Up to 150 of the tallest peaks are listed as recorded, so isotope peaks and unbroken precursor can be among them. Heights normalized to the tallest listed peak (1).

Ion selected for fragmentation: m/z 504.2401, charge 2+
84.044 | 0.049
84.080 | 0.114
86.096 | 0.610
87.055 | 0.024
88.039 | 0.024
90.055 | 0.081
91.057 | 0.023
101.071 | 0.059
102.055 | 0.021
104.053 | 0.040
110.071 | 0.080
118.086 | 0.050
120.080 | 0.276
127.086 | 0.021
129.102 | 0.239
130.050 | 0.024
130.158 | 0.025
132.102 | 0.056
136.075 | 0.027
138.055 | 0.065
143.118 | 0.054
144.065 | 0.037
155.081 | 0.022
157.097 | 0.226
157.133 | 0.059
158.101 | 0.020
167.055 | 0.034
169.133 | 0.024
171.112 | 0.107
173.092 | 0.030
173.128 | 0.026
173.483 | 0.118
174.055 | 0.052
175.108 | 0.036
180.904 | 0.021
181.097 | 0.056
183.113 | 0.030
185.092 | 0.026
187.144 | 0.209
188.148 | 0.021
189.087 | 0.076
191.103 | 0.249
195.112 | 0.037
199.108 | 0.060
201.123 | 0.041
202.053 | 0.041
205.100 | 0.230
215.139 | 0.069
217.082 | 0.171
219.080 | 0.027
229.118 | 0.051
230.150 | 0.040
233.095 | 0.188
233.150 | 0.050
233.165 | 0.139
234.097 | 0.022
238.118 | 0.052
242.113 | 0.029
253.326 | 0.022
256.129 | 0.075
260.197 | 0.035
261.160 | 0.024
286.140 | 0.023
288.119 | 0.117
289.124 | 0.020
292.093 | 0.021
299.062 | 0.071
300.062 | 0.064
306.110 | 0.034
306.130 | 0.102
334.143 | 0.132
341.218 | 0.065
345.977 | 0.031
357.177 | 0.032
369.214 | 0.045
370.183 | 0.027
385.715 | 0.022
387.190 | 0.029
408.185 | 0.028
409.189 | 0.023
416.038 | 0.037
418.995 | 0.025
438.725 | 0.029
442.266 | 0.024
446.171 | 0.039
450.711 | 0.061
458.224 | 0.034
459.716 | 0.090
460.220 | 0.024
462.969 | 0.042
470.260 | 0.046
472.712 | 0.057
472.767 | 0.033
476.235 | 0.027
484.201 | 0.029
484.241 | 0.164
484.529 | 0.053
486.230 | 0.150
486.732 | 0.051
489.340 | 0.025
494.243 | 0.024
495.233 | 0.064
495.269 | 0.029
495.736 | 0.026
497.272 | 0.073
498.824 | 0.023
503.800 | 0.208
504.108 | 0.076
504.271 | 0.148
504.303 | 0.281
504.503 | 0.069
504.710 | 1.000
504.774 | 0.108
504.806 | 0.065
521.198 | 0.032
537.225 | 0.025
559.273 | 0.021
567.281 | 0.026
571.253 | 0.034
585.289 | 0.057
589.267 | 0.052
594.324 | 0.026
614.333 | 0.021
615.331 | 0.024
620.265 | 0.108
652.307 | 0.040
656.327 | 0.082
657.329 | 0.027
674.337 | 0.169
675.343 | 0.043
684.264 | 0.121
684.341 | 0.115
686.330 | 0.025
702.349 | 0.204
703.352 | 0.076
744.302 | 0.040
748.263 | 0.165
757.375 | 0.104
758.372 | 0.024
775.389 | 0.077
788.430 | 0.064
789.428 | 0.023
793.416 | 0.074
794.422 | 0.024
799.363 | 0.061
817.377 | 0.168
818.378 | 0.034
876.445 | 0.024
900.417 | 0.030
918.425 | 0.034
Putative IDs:
  TMTPTGIDTA: 0.99
PTMs: none | Formula: C41H70N10O17S | Calculated mass: 1006.4641 Da | Share of listed intensity explained: 34% | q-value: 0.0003 | Observed mass: 1006.466 Da
Annotated peaks: [(90.055, "y1 +A"), (191.103, "y2 +T"), (306.130, "y3 +D"), (476.235, "y5 +GI"), (674.337, "y7 +PT"), (775.389, "y8 +T"), (233.095, "b2 +TM"), (334.143, "b3 +T"), (589.267, "b6 +PTG"), (702.349, "b7 +I"), (817.377, "b8 +D"), (918.425, "b9 +T"), (173.092, "y2-18"), (288.119, "y3-18"), (458.224, "y5-18"), (559.273, "y6-18"), (656.327, "y7-18"), (757.375, "y8-18"), (571.253, "b6-18"), (684.341, "b7-18"), (799.363, "b8-18"), (900.417, "b9-18"), (205.100, "a2"), (495.233, "precursor-18^2+"), (238.118, "internal-PTG-18"), (256.129, "internal-PTG"), (286.140, "internal-GID"), (357.177, "internal-TPTG"), (369.214, "internal-PTGI"), (387.190, "internal-TGID"), (484.241, "internal-PTGID"), (585.289, "internal-PTGIDT"), (86.096, "imm(L/I)"), (88.039, "imm(D)"), (104.053, "imm(M)"), (234.097, "b2 isotope"), (289.124, "y3-18 isotope"), (495.736, "precursor-18^2+ isotope"), (657.329, "y7-18 isotope"), (675.343, "y7 isotope"), (703.352, "b7 isotope"), (758.372, "y8-18 isotope"), (818.378, "b8 isotope")]

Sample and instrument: Sampled organism(s): Homo sapiens. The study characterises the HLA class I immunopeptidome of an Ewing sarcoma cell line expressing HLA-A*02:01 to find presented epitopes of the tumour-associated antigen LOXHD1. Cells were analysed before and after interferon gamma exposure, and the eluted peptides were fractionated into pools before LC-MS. Sample conditions: run type: fraction series; strain: SK-N-MC expressing HLA-A*02:01; material: cells; health: Ewing sarcoma; treatment: interferon gamma; dose: 100 IU/mL; time: 24 h; extract: HLA class I peptides (bb7.2 immunoprecipitation); fraction: 2. The peptides were not produced by a protease digestion step. These are HCD spectra acquired on Orbitrap Fusion.